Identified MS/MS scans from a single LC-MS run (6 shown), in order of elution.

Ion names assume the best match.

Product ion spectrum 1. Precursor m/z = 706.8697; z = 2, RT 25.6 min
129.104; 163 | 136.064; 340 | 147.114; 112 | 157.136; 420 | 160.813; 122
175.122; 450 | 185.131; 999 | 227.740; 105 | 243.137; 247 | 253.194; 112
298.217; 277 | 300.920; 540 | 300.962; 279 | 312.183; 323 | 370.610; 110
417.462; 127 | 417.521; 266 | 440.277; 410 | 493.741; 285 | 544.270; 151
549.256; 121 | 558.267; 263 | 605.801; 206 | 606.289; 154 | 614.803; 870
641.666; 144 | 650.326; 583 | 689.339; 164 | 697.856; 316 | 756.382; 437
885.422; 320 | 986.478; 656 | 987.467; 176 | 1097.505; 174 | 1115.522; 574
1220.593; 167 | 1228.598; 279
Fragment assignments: y1 +R = 175.122, y2 +H = 312.183, y3 +K = 440.277, y6 +SND = 756.382, y7 +E = 885.422, y8 +T = 986.478, y8²⁺ = 493.741, y9 +E = 1115.522, y9²⁺ = 558.267, y10 +I = 1228.598, y10²⁺ = 614.803, y11²⁺ +A = 650.326, b2 +IA = 185.131, b3 +I = 298.217, y9-H2O = 1097.505, y9-H2O²⁺ = 549.256, y10-H2O²⁺ = 605.801, y10-NH3²⁺ = 606.289, b11-H2O = 1220.593, a2 = 157.136, p-H2O²⁺ = 697.856, internal IE = 243.137
First choice: IAIETESNDKHR (confidence 99%)
Molecular formula: C58H97N19O22
Calculated monoisotopic mass: 1411.7056 Da
Precursor neutral mass: 1411.725 Da

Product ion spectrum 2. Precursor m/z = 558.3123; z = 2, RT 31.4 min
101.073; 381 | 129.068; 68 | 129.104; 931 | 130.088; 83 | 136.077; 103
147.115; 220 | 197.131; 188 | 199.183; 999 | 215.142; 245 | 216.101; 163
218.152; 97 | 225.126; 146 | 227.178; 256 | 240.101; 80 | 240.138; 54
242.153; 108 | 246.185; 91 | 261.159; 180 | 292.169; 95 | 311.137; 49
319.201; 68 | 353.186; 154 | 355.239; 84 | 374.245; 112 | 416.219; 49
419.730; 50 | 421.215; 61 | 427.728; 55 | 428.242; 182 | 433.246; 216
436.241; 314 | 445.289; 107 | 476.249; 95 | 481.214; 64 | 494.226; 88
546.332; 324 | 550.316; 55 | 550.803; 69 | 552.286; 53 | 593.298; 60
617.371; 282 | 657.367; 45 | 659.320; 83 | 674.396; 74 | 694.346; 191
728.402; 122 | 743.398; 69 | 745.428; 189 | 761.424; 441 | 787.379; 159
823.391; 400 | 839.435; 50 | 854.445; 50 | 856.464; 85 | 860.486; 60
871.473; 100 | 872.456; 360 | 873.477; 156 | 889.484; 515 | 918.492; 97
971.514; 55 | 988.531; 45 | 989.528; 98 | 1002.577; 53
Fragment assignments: y1 +K = 147.115, y2 +A = 218.152, y3 +T = 319.201, y4 +N = 433.246, y5 +I = 546.332, y6 +A = 617.371, y7 +Q = 745.428, y1-H2O = 129.104, y1-NH3 = 130.088, y4-NH3 = 416.219, y7-NH3 = 728.402, y8-NH3 = 856.464, y8-H2O²⁺ = 428.242, b2-H2O = 225.126, b3-H2O = 353.186, b5-H2O = 552.286, a2 = 215.142, Q immonium = 101.073
First choice: ELQQAINTAK (confidence 99%)
Molecular formula: C47H82N14O17
Calculated monoisotopic mass: 1114.5982 Da
Precursor neutral mass: 1114.610 Da
Further peaks fit a co-eluting peptide: LIQSQTALNK/2 at m/z 558.33, with b2 = 227.178, y2 = 261.159, b3 = 355.239, y3 = 374.245, y6 = 674.396, y7 = 761.424, y8 = 889.484, y9 = 1002.577

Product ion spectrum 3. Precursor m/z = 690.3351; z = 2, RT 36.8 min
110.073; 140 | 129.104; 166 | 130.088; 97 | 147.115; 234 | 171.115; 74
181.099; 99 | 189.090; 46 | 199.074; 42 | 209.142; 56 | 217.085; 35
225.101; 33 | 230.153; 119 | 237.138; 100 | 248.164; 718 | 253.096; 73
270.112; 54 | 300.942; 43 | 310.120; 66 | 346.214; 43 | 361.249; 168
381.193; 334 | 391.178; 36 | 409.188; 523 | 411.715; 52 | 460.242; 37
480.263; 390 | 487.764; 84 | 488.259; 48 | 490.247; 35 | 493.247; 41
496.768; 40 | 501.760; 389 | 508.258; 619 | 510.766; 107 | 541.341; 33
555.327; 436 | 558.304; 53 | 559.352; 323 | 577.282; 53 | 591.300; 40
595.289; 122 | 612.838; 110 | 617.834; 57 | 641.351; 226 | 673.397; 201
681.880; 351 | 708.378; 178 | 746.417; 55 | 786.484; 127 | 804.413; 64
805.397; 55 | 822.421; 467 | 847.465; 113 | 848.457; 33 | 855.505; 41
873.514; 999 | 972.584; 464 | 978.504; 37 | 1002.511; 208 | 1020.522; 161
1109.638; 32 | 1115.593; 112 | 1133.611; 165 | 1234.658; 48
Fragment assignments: y1 +K = 147.115, y3 +AQ = 346.214, y7 = 746.417, y8 +T = 847.465, y9 +M = 978.504, b2 +DT = 217.085, y1-H2O = 129.104, y1-NH3 = 130.088, b2-H2O = 199.074, b3-H2O = 270.112, a2 = 189.090
First choice: DTANMTSEALAQK (confidence 90%)
Molecular formula: C55H94N16O23S
Calculated monoisotopic mass: 1378.6398 Da
Precursor neutral mass: 1378.656 Da

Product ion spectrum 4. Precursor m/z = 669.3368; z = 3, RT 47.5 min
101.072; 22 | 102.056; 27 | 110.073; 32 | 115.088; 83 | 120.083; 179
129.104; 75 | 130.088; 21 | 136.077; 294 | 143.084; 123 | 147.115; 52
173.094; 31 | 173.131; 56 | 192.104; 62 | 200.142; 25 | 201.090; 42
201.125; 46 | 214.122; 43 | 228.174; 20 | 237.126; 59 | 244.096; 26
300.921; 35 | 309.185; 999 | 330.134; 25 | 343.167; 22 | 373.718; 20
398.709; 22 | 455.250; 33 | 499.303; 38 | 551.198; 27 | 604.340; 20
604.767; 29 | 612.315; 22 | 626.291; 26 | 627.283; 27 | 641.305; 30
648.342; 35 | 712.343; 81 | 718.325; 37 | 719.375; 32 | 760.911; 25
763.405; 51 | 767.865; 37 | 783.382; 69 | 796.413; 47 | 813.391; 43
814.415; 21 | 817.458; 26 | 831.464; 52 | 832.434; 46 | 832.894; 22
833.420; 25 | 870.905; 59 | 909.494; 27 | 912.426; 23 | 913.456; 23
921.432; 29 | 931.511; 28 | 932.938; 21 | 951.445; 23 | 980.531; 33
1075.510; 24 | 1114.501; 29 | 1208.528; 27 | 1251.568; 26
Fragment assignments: y1 +K = 147.115, y5 = 641.305, y6 +A = 712.343, y7 +A = 783.382, y8 +E = 912.426, b7 = 796.413, b7²⁺ = 398.709, b8 +L = 909.494, b8²⁺ = 455.250, b9 +A = 980.531, b11²⁺ +NE = 612.315, y1-H2O = 129.104, y1-NH3 = 130.088, y6-CH4SO = 648.342, y17-NH3²⁺ = 913.456, E immonium = 102.056, H immonium = 110.073, F immonium = 120.083, Y immonium = 136.077
First choice: YPVVHAELANEAAEM(+15.99)AFK (confidence 90%)
Molecular formula: C90H136N22O28S
Calculated monoisotopic mass: 2004.9615 Da
Precursor neutral mass: 2004.989 Da

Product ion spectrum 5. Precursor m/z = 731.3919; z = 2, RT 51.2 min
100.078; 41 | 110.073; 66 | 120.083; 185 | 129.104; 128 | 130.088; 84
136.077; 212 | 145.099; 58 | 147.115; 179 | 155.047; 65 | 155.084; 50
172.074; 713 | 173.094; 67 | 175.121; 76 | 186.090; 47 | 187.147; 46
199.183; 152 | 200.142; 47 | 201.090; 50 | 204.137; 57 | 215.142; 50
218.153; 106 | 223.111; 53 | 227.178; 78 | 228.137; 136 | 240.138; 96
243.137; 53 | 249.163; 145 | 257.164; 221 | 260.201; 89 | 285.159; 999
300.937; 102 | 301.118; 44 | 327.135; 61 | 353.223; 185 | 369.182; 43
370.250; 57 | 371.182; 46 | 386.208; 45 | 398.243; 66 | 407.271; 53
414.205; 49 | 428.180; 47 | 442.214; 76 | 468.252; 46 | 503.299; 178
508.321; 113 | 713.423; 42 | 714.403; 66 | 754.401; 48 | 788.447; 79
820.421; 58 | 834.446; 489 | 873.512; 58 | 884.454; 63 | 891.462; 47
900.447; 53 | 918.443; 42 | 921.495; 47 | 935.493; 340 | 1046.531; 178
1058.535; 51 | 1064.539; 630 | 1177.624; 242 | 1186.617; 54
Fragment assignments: y1 +K = 147.115, y2 +L = 260.201, y3 +F = 407.271, y4 +T = 508.321, y7 +PND = 834.446, y8 +T = 935.493, y8²⁺ = 468.252, y9 +E = 1064.539, y10 +I = 1177.624, b2 +GN = 172.074, b3 +L = 285.159, b4 +I = 398.243, y1-H2O = 129.104, y1-NH3 = 130.088, y9-H2O = 1046.531, b2-NH3 = 155.047, a3 = 257.164, a4 = 370.250, internal LI-CO = 199.183, internal NL-CO = 200.142, internal IE-CO = 215.142, internal LI = 227.178, internal NL = 228.137, internal IE = 243.137, internal PND = 327.135, internal TPND = 428.180, F immonium = 120.083
First choice: GNLIETPNDTFLK (confidence 99%)
Molecular formula: C65H104N16O22
Calculated monoisotopic mass: 1460.7511 Da
Precursor neutral mass: 1460.769 Da

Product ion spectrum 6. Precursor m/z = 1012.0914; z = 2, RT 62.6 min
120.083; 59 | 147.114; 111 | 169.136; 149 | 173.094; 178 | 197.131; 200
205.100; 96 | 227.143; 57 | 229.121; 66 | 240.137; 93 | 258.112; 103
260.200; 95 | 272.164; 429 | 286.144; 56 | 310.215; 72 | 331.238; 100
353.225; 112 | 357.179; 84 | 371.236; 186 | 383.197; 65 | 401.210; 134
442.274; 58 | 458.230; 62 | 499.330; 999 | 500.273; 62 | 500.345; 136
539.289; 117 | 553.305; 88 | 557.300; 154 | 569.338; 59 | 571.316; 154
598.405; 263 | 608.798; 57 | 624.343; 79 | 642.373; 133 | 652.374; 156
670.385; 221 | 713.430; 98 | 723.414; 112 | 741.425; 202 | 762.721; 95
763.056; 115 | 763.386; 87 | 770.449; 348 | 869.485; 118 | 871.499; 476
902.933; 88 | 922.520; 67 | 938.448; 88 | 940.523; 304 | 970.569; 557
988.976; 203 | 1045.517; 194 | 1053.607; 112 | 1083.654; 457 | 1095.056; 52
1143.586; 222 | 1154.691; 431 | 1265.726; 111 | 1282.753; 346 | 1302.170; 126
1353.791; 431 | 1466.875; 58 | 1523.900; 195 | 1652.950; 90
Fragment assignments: y1 +K = 147.114, y2 +I = 260.200, y3 +A = 331.238, y5 +PA = 499.330, y6 +V = 598.405, y7 +D = 713.430, y8 +G = 770.449, y9 +T = 871.499, y10 +V = 970.569, y11 +I = 1083.654, y12 +A = 1154.691, y13 +Q = 1282.753, y14 +A = 1353.791, y15 +L = 1466.875, y16 +G = 1523.900, y17 +E = 1652.950, b2 +TA = 173.094, b3 +V = 272.164, b4 +V = 371.236, b5 +E = 500.273, b6 +G = 557.300, b7 +L = 670.385, b8 +A = 741.425, b9 +Q = 869.485, b10 +A = 940.523, b11 +I = 1053.607, y12-NH3²⁺ = 569.338, y13-NH3 = 1265.726, b4-H2O = 353.225, b6-H2O = 539.289, b7-H2O = 652.374, b8-H2O = 723.414, internal VP-CO = 169.136, internal VP = 197.131, internal VE = 229.121, internal PAA = 240.137, internal VEG = 286.144, internal DVPA = 383.197
First choice: TAVVEGLAQAIVTGDVPAAIK (confidence 99%)
Molecular formula: C90H155N23O29
Calculated monoisotopic mass: 2022.1361 Da
Precursor neutral mass: 2022.168 Da

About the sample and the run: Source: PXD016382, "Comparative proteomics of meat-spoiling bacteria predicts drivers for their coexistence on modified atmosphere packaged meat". Sample details: material: bacterial cells; medium: meat simulation medium; time: exponential growth phase. Digestion: trypsin. Mass spectrometer: Q Exactive HF-X. Fragmentation method: HCD.